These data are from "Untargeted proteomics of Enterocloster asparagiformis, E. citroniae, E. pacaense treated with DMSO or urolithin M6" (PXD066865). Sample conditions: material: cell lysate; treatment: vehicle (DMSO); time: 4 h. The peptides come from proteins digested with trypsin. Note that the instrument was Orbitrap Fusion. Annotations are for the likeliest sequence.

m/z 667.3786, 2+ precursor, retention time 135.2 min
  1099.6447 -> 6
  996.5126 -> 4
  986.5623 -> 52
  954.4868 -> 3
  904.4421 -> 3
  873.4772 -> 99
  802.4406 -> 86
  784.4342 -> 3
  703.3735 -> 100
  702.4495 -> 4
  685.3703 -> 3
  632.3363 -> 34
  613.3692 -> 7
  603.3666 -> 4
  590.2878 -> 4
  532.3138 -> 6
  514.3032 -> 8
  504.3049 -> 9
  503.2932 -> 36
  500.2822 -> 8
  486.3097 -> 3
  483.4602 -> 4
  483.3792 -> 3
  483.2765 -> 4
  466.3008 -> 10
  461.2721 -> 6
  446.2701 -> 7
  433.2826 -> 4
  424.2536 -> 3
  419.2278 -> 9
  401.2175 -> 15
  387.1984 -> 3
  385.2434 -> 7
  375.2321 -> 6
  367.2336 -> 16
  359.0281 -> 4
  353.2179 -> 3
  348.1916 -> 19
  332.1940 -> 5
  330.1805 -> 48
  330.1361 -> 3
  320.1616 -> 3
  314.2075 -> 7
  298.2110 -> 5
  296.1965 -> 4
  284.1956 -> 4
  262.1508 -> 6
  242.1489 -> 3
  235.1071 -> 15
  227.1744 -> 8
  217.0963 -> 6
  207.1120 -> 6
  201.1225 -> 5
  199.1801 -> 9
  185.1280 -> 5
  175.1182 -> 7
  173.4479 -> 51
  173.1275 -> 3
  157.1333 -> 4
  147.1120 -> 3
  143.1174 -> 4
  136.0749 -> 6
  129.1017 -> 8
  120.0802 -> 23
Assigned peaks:
175.12 → y(1)+ +R
262.15 → y(2)+ +S
375.23 → y(3)+ +I
446.27 → y(4)+ +A
503.29 → y(5)+ +G
632.34 → y(6)+ +E
703.37 → y(7)+ +A
802.44 → y(8)+ +V
873.48 → y(9)+ +A
986.56 → y(10)+ +L
1099.64 → y(11)+ +I
235.11 → b(2)+ +FS
348.19 → b(3)+ +I
461.27 → b(4)+ +L
532.31 → b(5)+ +A
784.43 → y(8)-H2O+
217.10 → b(2)-H2O+
330.18 → b(3)-H2O+
514.30 → b(5)-H2O+
613.37 → b(6)-H2O+
207.11 → a(2)+
433.28 → a(4)+
157.13 → internal LA-CO
173.13 → internal SI-CO
185.13 → internal LA
199.18 → internal IL-CO
201.12 → internal SI
227.17 → internal IL
242.15 → internal AVA
284.20 → internal LAV
296.20 → internal SIL-H2O
298.21 → internal ILA
314.21 → internal SIL
385.24 → internal SILA
120.08 → immonium F
Peptide call: FSILAVAEGAISR
Reliability: 99%
Monoisotopic mass: 1332.7402 Da | Error: +1.9 ppm | Bond coverage: 11 of 12 | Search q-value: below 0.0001 | Order taken from the database: F1-S2